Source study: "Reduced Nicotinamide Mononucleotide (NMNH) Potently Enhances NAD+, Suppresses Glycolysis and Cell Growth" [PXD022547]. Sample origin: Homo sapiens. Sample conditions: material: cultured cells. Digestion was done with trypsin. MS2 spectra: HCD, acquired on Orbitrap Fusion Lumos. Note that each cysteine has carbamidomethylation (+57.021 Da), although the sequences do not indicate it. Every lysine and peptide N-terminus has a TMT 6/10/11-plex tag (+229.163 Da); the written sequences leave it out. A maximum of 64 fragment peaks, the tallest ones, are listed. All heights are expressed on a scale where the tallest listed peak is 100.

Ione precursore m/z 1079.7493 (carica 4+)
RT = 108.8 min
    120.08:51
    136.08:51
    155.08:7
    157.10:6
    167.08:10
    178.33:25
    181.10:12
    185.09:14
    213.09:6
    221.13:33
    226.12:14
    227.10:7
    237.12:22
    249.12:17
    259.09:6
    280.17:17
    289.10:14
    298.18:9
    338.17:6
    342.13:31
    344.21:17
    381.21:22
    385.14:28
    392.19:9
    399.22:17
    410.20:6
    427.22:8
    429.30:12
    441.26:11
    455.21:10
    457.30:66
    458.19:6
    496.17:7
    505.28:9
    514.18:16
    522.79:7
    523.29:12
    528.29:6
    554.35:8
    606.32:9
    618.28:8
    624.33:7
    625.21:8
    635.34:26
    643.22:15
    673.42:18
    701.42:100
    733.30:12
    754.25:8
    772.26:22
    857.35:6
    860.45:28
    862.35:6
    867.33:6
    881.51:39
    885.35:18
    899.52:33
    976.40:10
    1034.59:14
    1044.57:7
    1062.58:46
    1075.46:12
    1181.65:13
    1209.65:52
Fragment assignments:
120.08  Imm-F
136.08  Imm-Y
155.08  int. PG
157.10  int. PS-CO
167.08  int. PS-H2O
185.09  int. PS
213.09  int. PD
221.13  int. TF-CO
226.12  int. QP
227.10  int. PE
237.12  y2
249.12  int. TF
259.09  int. EE
280.17  int. PSI-H2O
289.10  int. CQ
298.18  int. PSI
338.17  y3
342.13  int. PED
344.21  b1
385.14  int. PDGD
399.22  int. PSIT
410.20  int. PGAPS
429.30  a2
455.21  int. LPED
457.30  b2
458.19  int. DENV
523.29  int. PGAPSI
554.35  b3
618.28  int. PEDLY
635.34  y6
643.22  int. PDGDEE
673.42  a4
701.42  b4
733.30  int. PEDLYD
860.45  y9
881.51  b6-H2O
899.52  b6
1034.59  a7
1044.57  b7-H2O
1062.58  b7
1181.65  a8
1209.65  b8
Ranking:
#1 NLPFPTYFPDGDEEELPEDLYDENVCQPGAPSITFA, fairly confident
PTMs: only the fixed ones | Theoretical neutral mass: 4314.9670 Da | Mass error: +0.3 ppm | Matched intensity: 79% | From protein: Large ribosomal subunit protein uL3m (MRPL3, P09001) | Residues whose order the peaks leave open: P5-T6, P9-Q27, P28-A30, P31-I33, F35-A36